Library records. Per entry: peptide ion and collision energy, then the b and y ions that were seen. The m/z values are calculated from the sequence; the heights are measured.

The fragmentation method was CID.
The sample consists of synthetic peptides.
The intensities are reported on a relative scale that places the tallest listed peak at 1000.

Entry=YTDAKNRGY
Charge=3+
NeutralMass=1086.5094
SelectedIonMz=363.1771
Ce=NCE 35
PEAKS
pic 182.0812 / 76 (y1)
pic 239.1026 / 16 (y2)
pic 255.1270 / 11 (y4(2+))
pic 265.1183 / 74 (b2)
pic 290.1423 / 41 (b5(2+))
pic 319.1745 / 64 (y5(2+))
pic 347.1638 / 37 (b6(2+))
pic 354.6930 / 1000 (y6(2+))
pic 380.1452 / 144 (b3)
pic 395.2037 / 16 (y3)
pic 412.2065 / 520 (y7(2+))
pic 425.2143 / 7 (b7(2+))
pic 451.1823 / 1 (b4)
pic 453.7250 / 107 (b8(2+))
pic 462.7303 / 843 (y8(2+))
pic 509.2467 / 57 (y4)
pic 579.2773 / 3 (b5)
pic 637.3416 / 3 (y5)
pic 708.3787 / 2 (y6)
$$$$

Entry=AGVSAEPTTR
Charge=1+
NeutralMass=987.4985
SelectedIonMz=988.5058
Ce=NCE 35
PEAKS
pic 276.1666 / 3 (y2)
pic 315.1663 / 4 (b4)
pic 377.2143 / 7 (y3)
pic 386.2034 / 11 (b5)
pic 474.2671 / 1000 (y4)
pic 515.2460 / 43 (b6)
pic 603.3097 / 28 (y5)
pic 612.2988 / 11 (b7)
pic 674.3468 / 66 (y6)
pic 713.3464 / 14 (b8)
pic 761.3788 / 58 (y7)
pic 814.3941 / 27 (b9)
pic 860.4472 / 55 (y8)
pic 917.4687 / 17 (y9)
$$$$

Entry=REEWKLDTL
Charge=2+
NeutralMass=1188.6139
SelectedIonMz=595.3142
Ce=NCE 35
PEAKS
pic 233.1496 / 153 (y2)
pic 286.1510 / 62 (b2)
pic 301.1401 / 6 (b4(2+))
pic 348.1765 / 43 (y3)
pic 365.1876 / 26 (b5(2+))
pic 388.2211 / 3 (y6(2+))
pic 415.1936 / 413 (b3)
pic 421.7296 / 185 (b6(2+))
pic 452.7424 / 6 (y7(2+))
pic 461.2606 / 49 (y4)
pic 479.2431 / 1000 (b7(2+))
pic 517.2637 / 25 (y8(2+))
pic 529.7669 / 548 (b8(2+))
pic 589.3555 / 75 (y5)
pic 601.2729 / 301 (b4)
pic 729.3679 / 577 (b5)
pic 775.4349 / 154 (y6)
pic 842.4519 / 379 (b6)
pic 904.4775 / 30 (y7)
pic 957.4789 / 323 (b7)
pic 1033.5200 / 27 (y8)
pic 1058.5265 / 9 (b8)
$$$$

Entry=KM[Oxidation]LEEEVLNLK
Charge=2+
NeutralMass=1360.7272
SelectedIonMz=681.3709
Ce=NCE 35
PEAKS
pic 260.1969 / 127 (y2)
pic 276.1376 / 87 (b2)
pic 324.1571 / 16 (b5(2+))
pic 358.2211 / 37 (y6(2+))
pic 374.2398 / 251 (y3)
pic 388.6784 / 10 (b6(2+))
pic 389.2217 / 61 (b3)
pic 422.7424 / 13 (y7(2+))
pic 438.2126 / 45 (b7(2+))
pic 487.2637 / 342 (y8(2+))
pic 487.3239 / 342 (y4)
pic 494.7546 / 18 (b8(2+))
pic 518.2643 / 101 (b4)
pic 551.7761 / 72 (b9(2+))
pic 586.3923 / 307 (y5)
pic 608.3181 / 271 (b10(2+))
pic 617.3234 / 223 (y10(2+))
pic 647.3069 / 91 (b5)
pic 715.4349 / 333 (y6)
pic 776.3495 / 180 (b6)
pic 844.4775 / 494 (y7)
pic 875.4179 / 281 (b7)
pic 973.5201 / 501 (y8)
pic 988.5020 / 289 (b8)
pic 1086.6041 / 958 (y9)
pic 1102.5449 / 264 (b9)
pic 1215.6289 / 682 (b10)
pic 1233.6395 / 1000 (y10)
$$$$

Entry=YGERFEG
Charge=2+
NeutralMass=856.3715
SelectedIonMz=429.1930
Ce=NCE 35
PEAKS
pic 205.0819 / 16 (y2)
pic 221.0921 / 144 (b2)
pic 253.6215 / 2 (b4(2+))
pic 319.1506 / 3 (y5(2+))
pic 327.1557 / 29 (b5(2+))
pic 347.6614 / 6 (y6(2+))
pic 350.1347 / 51 (b3)
pic 352.1503 / 28 (y3)
pic 391.6770 / 1000 (b6(2+))
pic 506.2358 / 82 (b4)
pic 508.2514 / 136 (y4)
pic 637.2940 / 286 (y5)
pic 653.3042 / 124 (b5)
pic 694.3155 / 388 (y6)
pic 782.3468 / 44 (b6)
$$$$

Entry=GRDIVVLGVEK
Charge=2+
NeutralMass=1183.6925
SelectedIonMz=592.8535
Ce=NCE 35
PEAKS
pic 214.1299 / 34 (b2)
pic 271.1583 / 7 (b5(2+))
pic 273.1683 / 2 (y5(2+))
pic 276.1554 / 203 (y2)
pic 320.6925 / 4 (b6(2+))
pic 329.1568 / 114 (b3)
pic 372.2367 / 14 (y7(2+))
pic 375.2238 / 60 (y3)
pic 377.2345 / 26 (b7(2+))
pic 405.7452 / 41 (b8(2+))
pic 432.2453 / 345 (y4)
pic 442.2408 / 71 (b4)
pic 455.2794 / 13 (b9(2+))
pic 519.8007 / 14 (b10(2+))
pic 541.3093 / 183 (b5)
pic 545.3293 / 361 (y5)
pic 564.3428 / 30 (y10(2+))
pic 640.3777 / 489 (b6)
pic 644.3978 / 164 (y6)
pic 743.4662 / 272 (y7)
pic 753.4617 / 544 (b7)
pic 810.4832 / 502 (b8)
pic 856.5502 / 139 (y8)
pic 909.5516 / 1000 (b9)
pic 971.5771 / 171 (y9)
pic 1038.5942 / 812 (b10)
$$$$

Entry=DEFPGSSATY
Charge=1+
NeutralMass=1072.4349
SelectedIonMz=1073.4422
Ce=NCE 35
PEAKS
pic 354.1660 / 3 (y3)
pic 392.1452 / 6 (b3)
pic 441.1980 / 2 (y4)
pic 489.1980 / 4 (b4)
pic 528.2300 / 8 (y5)
pic 546.2195 / 9 (b5)
pic 585.2515 / 2 (y6)
pic 633.2515 / 43 (b6)
pic 682.3043 / 1000 (y7)
pic 720.2835 / 58 (b7)
pic 791.3206 / 177 (b8)
pic 829.3727 / 260 (y8)
pic 892.3683 / 341 (b9)
pic 958.4153 / 3 (y9)
$$$$